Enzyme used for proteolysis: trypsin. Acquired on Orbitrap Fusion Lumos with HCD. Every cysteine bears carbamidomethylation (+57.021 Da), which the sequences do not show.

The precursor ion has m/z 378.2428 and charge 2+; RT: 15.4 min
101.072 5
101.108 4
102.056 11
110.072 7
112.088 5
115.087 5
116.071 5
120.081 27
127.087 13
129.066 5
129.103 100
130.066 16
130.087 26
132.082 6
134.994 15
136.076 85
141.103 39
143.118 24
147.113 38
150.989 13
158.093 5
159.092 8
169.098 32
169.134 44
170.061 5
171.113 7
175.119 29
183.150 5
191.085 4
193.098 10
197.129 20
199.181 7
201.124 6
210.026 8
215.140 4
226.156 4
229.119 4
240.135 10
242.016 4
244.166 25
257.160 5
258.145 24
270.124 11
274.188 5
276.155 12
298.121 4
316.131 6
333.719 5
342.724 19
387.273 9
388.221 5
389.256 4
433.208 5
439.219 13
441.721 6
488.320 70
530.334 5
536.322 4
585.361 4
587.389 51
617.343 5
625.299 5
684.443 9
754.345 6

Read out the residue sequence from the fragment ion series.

The precursor sits at m/z 378.2428 with charge 2+, so the neutral mass is 754.471 Da.

From a start of water plus a proton (19.018), the y ions read from the C-terminal end:
y1 175.119: +156.101 = R
y2 274.188: +99.069 = V
y3 387.273: +113.085 = L/I
y4 488.320: +101.047 = T
y5 587.389: +99.069 = V
y6 684.443: +97.054 = P
MH+ exceeds the last y ion by 71.04, corresponding to A

The spectrum matches APVTLVR, whose calculated mass is 754.470 Da. The ladders do not distinguish L from I.

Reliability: 99%
Annotation: 112.088 imm. R-17, 141.103 a2, 158.093 y1-17, 169.098 b2, 175.119 y1, 257.160 y2-17, 274.188 y2, 333.719 y6-18^2+, 342.724 y6^2+, 387.273 y3, 488.320 y4, 587.389 y5, 684.443 y6